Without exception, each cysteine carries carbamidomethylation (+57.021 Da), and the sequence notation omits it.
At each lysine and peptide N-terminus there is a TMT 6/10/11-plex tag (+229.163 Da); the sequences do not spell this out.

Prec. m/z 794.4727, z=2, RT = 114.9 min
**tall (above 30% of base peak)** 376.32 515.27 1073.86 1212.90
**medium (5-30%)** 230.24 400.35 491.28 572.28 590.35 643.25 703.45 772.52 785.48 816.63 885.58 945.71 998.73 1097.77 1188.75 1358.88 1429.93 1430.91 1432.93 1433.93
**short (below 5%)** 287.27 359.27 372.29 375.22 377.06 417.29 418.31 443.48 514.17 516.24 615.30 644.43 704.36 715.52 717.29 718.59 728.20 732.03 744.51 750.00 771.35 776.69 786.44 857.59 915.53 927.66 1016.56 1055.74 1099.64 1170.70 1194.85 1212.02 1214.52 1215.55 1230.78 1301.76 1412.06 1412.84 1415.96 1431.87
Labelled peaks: 376.32 = y1, 491.28 = y2, 590.35 = y3, 703.45 = y4, 816.63 = y5, 945.71 = y6, 1016.56 = y7, 1073.86 = y8, 1188.75 = y9, 1301.76 = y10, 287.27 = b1, 400.35 = b2, 515.27 = b3, 572.28 = b4, 643.25 = b5, 772.52 = b6, 885.58 = b7, 998.73 = b8, 1097.77 = b9, 1212.90 = b10, 372.29 = a2, 615.30 = a5, 744.51 = a6, 857.59 = a7, 785.48 = prec-H2O(2+), 516.24 = b3 13C, 644.43 = b5 13C, 704.36 = y4 13C
Peptide matches:
* GLDGAEILVDK: 99%
Chemical formula: C65[13C]8H124N14[15N]2O22 | Precursor error: +1.5 ppm | Matched intensity: 83% | Cleavages seen: 10 of 10 | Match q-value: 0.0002 | Neutral mass: 1586.931 Da

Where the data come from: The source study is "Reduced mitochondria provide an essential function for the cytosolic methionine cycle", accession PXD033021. This sample is of Paratrimastix pyriformis origin. Sample details: material: cells; tmt channels: differential centrifugation subcellular fractions (LOPIT). The proteins underwent trypsin digestion. Run on Orbitrap Fusion, fragmented with CID. Low-resolution MS/MS; allow 0.5 m/z on fragment masses.